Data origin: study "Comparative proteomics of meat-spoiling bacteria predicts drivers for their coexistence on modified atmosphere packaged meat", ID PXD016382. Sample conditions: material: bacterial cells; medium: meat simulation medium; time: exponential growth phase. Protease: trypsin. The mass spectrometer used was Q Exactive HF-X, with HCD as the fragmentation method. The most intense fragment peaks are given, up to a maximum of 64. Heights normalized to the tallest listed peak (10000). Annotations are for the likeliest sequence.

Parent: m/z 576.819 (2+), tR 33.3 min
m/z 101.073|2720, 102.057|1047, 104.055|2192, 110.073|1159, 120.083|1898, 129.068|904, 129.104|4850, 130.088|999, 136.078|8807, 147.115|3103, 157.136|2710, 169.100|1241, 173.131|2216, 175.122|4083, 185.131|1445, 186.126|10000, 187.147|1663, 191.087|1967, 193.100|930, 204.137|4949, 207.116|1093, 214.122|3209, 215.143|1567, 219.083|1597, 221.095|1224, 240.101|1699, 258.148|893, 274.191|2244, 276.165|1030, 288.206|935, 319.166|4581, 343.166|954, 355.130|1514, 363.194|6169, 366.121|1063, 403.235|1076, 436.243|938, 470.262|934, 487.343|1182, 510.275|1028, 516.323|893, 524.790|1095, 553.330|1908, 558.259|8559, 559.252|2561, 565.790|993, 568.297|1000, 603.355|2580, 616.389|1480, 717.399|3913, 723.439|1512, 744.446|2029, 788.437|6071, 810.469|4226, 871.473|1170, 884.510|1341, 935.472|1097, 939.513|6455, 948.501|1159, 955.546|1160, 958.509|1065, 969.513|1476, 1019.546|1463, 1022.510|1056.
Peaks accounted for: 102.057 E immonium, 110.073 H immonium, 175.122 y1, 186.126 a2, 214.122 b2, 258.148 int SGI, 288.206 y2, 343.166 b3, 470.262 y8^2, 553.330 y4, 723.439 y6, 810.469 y7, 939.513 y8
ID: NVESGIAH(+57.02)IR (prob. 75%)
Observed mass: 1151.623 Da